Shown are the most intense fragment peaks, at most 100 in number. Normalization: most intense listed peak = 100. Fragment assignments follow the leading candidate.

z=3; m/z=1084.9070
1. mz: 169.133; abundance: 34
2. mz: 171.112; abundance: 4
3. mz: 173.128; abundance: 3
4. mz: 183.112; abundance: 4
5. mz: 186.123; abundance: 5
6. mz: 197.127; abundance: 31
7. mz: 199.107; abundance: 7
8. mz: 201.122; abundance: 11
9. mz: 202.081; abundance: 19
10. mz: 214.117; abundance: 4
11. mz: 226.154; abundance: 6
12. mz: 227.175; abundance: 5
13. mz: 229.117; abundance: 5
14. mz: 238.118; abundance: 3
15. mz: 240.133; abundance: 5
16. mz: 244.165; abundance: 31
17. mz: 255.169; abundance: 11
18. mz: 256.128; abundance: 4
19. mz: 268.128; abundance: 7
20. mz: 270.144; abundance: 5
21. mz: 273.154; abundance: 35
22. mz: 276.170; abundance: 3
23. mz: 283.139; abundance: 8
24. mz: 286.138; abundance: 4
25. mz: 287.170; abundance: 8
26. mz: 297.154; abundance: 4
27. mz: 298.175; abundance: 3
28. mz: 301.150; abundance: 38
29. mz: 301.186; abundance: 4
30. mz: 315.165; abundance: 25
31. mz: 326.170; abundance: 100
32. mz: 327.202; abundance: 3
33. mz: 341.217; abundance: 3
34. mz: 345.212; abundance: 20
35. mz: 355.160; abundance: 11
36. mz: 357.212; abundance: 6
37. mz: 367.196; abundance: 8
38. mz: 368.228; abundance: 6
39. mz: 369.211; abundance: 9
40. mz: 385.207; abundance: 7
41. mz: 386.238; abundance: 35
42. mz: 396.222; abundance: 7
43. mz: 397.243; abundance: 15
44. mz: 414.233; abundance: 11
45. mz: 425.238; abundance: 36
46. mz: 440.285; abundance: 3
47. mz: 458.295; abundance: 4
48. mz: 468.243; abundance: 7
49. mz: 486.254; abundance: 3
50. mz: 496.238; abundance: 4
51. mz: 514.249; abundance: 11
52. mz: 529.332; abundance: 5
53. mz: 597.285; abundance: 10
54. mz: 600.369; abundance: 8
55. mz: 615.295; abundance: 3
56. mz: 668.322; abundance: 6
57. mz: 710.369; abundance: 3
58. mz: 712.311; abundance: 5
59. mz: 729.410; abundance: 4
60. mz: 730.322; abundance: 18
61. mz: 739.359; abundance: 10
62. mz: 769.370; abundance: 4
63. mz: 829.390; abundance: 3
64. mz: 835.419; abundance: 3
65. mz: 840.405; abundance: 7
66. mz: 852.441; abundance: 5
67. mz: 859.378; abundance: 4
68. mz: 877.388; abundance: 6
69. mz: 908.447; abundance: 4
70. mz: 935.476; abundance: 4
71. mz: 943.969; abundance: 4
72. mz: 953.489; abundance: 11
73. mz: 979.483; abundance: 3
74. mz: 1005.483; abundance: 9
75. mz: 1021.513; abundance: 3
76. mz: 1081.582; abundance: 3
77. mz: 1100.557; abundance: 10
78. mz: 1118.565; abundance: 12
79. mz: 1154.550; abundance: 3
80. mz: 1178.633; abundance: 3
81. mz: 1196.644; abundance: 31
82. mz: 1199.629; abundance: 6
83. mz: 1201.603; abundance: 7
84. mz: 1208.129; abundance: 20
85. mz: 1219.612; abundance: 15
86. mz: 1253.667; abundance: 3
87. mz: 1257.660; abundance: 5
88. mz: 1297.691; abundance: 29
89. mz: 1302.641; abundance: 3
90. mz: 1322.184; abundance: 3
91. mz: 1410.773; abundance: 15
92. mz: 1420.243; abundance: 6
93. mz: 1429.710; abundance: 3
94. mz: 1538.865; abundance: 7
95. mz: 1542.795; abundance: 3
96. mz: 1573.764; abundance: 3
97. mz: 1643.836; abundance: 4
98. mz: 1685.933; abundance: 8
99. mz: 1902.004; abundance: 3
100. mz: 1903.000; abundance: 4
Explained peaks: y2 +PK 244.17, y3 +T 345.21, y4 +I 458.30, y5 +A 529.33, y6 +A 600.37, y7 +E 729.41, y11 1196.64, y12 +T 1297.69, y13 +I 1410.77, y14 +K 1538.87, y15 +F 1685.93, y17 +TD 1902.00, y22^2 1208.13, y23^2 +V 1257.66, y24^2 +E 1322.18, y26^2 +PV 1420.24, b2 +LS 201.12, b4 +GG 315.17, b5 +V 414.23, y2-18 226.15, y3-18 327.20, y4-18 440.29, y10-18 1081.58, y11-18 1178.63, y20-17^2 1100.56, y22-17^2 1199.63, b2-18 183.11, b3-18 240.13, b4-18 297.15, b5-18 396.22, a2 173.13, a4 287.17, a5 386.24, internal SGG 202.08, internal GGV 214.12, internal PTS-18 268.13, internal PTS 286.14, internal VPT 298.18, internal SGGV 301.15, internal PVE 326.17, internal PEQ 355.16, internal AAIT 357.21, internal VPTS 385.21, internal VPVE 425.24, internal PEQL 468.24, internal PTSVE 514.25, internal PEQLE 597.29, internal PTSVET 615.30, internal PEQLEA 668.32, y17 isotope 1903.00
Candidates:
1) LSGGVPVEVPTSVETDFKITPEQLEAAITPK, confident
PTMs: none; Molecular formula: C146H238N34O49; Monoisotopic mass: 3251.7177 Da; Error: -5.7 ppm; Backbone bonds with an ion: 18 of 30; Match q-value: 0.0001; Source protein: Aminotransferase (Fjoh_1747, A5FJ40); Protein positions: 135-165; Taxon: Flavobacterium johnsoniae; Stretches of unproven order: L1-S2, P6-V7, P10-E14, T15-D16, P21-L24, P30-K31

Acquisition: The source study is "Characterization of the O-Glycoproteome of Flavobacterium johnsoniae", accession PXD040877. This sample is of Flavobacterium johnsoniae UW101 origin. Experimental condition: strain: UW101; material: soluble fraction; extract: SDS-PAGE gel bands, trypsin digest. Digestion was done with trypsin. The mass spectrometer used for acquisition was Orbitrap Fusion Lumos.